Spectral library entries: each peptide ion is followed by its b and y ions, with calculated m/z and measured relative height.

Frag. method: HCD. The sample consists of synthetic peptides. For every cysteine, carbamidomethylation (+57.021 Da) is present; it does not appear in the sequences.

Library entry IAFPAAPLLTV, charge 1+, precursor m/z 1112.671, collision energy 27
185.128 <26> = b2+
332.218 <76> = y3+
429.250 <39> = b4+
500.287 <112> = b5+
542.355 <999> = y5+
571.324 <551> = b6+
613.392 <218> = y6+
668.377 <88> = b7+
781.482 <613> = y8+
894.545 <211> = b9+
928.550 <195> = y9+
995.592 <69> = b10+

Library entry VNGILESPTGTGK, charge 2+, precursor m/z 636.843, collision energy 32
147.113 <32> = y1+
204.134 <71> = y2+
214.119 <322> = b2+
271.140 <787> = b3+
280.656 <5> = y6++
305.182 <61> = y3+
362.203 <135> = y4+
384.224 <90> = b4+
445.235 <31> = y9++
463.251 <39> = y5+
497.308 <9> = b5+
560.304 <501> = y6+
626.351 <4> = b6+
647.336 <567> = y7+
776.378 <496> = y8+
889.463 <999> = y9+
1002.547 <83> = y10+
1059.568 <275> = y11+
1069.552 <4> = b11+
1173.611 <38> = y12+

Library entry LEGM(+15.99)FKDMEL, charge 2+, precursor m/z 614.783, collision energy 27
132.102 <412> = y1+
243.134 <913> = b2+
261.145 <70> = y2+
300.155 <113> = b3+
392.185 <24> = y3+
419.194 <43> = b7++
447.191 <129> = b4+
484.714 <51> = b8++
493.720 <28> = y8++
549.236 <313> = b9++
558.241 <57> = y9++
594.259 <66> = b5+
635.307 <124> = y5+
722.354 <44> = b6+
782.375 <264> = y6+
837.381 <173> = b7+
929.411 <62> = y7+
968.422 <448> = b8+
986.432 <999> = y8+
1097.464 <554> = b9+
1115.475 <259> = y9+

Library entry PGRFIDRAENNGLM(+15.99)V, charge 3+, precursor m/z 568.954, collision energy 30
118.086 <94> = y1+
265.122 <210> = y2+
521.775 <23> = b9++
578.797 <72> = b10++
635.818 <62> = b11++
664.329 <688> = b12++
686.362 <34> = b6+
720.871 <999> = b13++
794.388 <260> = b14++

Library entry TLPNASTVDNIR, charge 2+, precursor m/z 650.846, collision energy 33
175.119 <63> = y1+
215.139 <105> = b2+
288.203 <21> = y2+
402.246 <167> = y3+
495.254 <9> = y9++
497.272 <12> = b5+
517.273 <201> = y4+
543.781 <999> = y10++
600.323 <17> = y11++
616.341 <192> = y5+
717.389 <340> = y6+
804.421 <523> = y7+
875.458 <544> = y8+
989.501 <437> = y9+
1086.554 <523> = y10+

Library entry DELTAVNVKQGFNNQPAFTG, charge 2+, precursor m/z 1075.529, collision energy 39
177.087 <142> = y2+
245.077 <999> = b2+
324.155 <124> = y3+
358.161 <269> = b3+
459.209 <234> = b4+
492.245 <250> = y5+
530.246 <131> = b5+
629.314 <101> = b6+
743.357 <39> = b7+
842.425 <41> = b8+
1098.579 <25> = b10+

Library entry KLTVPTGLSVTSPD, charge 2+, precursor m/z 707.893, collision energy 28
134.045 <2> = y1+
231.098 <999> = y2+
242.186 <11> = b2+
318.130 <169> = y3+
343.234 <11> = b3+
405.758 <4> = b8++
419.177 <23> = y4+
442.302 <142> = b4+
449.274 <13> = b9++
498.808 <4> = b10++
518.246 <5> = y5+
539.355 <3> = b5+
549.332 <19> = b11++
592.848 <5> = b12++
605.278 <10> = y6+
640.403 <9> = b6+
641.374 <3> = b13++
697.424 <9> = b7+
810.508 <51> = b8+
876.431 <2> = y9+
897.540 <37> = b9+
973.484 <86> = y10+
996.609 <75> = b10+
1072.552 <4> = y11+
1097.656 <80> = b11+
1184.688 <240> = b12+